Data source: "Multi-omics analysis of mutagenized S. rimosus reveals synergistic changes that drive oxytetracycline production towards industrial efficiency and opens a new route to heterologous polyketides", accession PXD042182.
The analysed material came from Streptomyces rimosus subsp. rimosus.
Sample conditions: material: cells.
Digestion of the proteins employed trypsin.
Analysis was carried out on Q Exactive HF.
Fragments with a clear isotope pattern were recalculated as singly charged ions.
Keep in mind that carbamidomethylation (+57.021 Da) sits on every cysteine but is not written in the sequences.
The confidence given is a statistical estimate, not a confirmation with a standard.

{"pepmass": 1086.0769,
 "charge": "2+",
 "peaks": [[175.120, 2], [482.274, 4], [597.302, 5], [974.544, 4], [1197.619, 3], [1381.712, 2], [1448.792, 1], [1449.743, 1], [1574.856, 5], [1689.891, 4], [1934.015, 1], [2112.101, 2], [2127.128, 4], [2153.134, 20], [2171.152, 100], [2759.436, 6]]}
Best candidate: RPLDDLTITGDTTVAQLWR - tentative
Observed mass: 2170.139 Da
Identified fragments: 2171.152 parent | 1574.856 y14 | 597.302 b5 | 974.544 y8 | 1689.891 y15 | 482.274 b4 | 1197.619 b11 | 175.120 y1 | 1381.712 b13-H2O